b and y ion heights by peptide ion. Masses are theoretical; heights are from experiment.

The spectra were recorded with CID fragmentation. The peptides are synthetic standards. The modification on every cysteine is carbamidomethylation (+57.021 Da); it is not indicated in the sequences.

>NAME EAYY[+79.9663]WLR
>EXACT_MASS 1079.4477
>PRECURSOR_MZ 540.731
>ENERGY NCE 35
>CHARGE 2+
175.119 7.00 <y1>
288.203 10.00 <y2>
440.691 100.00 <y5++>
474.282 24.00 <y3>
717.312 18.99 <y4>
880.375 6.00 <y5>
906.343 1.00 <b6>
$$$$

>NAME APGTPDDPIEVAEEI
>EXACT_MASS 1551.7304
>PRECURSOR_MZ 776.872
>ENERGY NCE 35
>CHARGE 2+
261.145 9.86 <y2>
327.166 5.64 <b4>
390.187 7.04 <y3>
461.224 26.75 <y4>
539.246 5.64 <b6>
560.293 21.13 <y5>
654.273 16.90 <b7>
689.335 30.98 <y6>
751.326 5.64 <b8>
802.419 4.23 <y7>
864.410 33.80 <b9>
899.472 2.82 <y8>
993.452 30.98 <b10>
1014.499 2.82 <y9>
1092.521 100.00 <b11>
1163.558 49.31 <b12>
1226.579 5.64 <y11>
1292.600 38.03 <b13>
1421.643 5.64 <b14>
$$$$

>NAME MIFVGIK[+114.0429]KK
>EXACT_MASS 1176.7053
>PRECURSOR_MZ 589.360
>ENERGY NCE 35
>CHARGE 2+
245.132 20.00 <b2>
275.208 3.00 <y2>
344.229 5.00 <y5++>
392.200 30.00 <b3>
393.763 7.00 <y6++>
467.298 100.00 <y7++>
491.269 5.00 <b4>
517.346 15.00 <y3>
523.840 14.00 <y8++>
548.290 5.00 <b5>
630.430 10.00 <y4>
661.374 5.00 <b6>
687.451 79.98 <y5>
786.520 35.01 <y6>
903.512 4.00 <b7>
933.588 45.00 <y7>
1031.607 4.00 <b8>
1046.672 2.00 <y8>
$$$$

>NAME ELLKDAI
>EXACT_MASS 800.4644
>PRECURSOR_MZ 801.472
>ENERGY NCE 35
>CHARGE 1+
243.134 4.00 <b2>
356.218 7.00 <b3>
446.261 21.00 <y4>
484.313 10.00 <b4>
559.345 26.00 <y5>
599.340 36.01 <b5>
670.377 100.00 <b6>
672.429 8.00 <y6>
$$$$

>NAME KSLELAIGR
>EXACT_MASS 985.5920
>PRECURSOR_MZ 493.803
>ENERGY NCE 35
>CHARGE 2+
175.119 2.00 <y1>
216.134 5.00 <b2>
229.634 2.00 <b4++>
232.140 9.00 <y2>
329.218 8.00 <b3>
345.224 11.00 <y3>
378.237 1.00 <b7++>
406.747 2.00 <b8++>
416.262 33.01 <y4>
429.756 2.00 <y8++>
458.261 7.00 <b4>
529.346 38.99 <y5>
571.345 6.00 <b5>
642.382 5.00 <b6>
658.388 30.00 <y6>
755.466 4.00 <b7>
771.472 40.99 <y7>
812.488 2.00 <b8>
858.504 100.00 <y8>
$$$$

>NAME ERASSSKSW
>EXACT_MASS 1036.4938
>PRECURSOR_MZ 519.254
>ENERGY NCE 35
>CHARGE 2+
205.097 13.00 <y1>
286.151 3.00 <b2>
292.129 32.01 <y2>
341.164 2.00 <y6++>
357.188 2.00 <b3>
373.693 5.00 <b7++>
376.682 1.00 <y7++>
417.209 62.99 <b8++>
420.224 6.00 <y3>
444.220 3.00 <b4>
454.733 40.99 <y8++>
507.256 10.00 <y4>
531.252 3.00 <b5>
594.288 1.00 <y5>
618.284 12.00 <b6>
746.379 100.00 <b7>
752.357 3.00 <y7>
833.411 8.00 <b8>
$$$$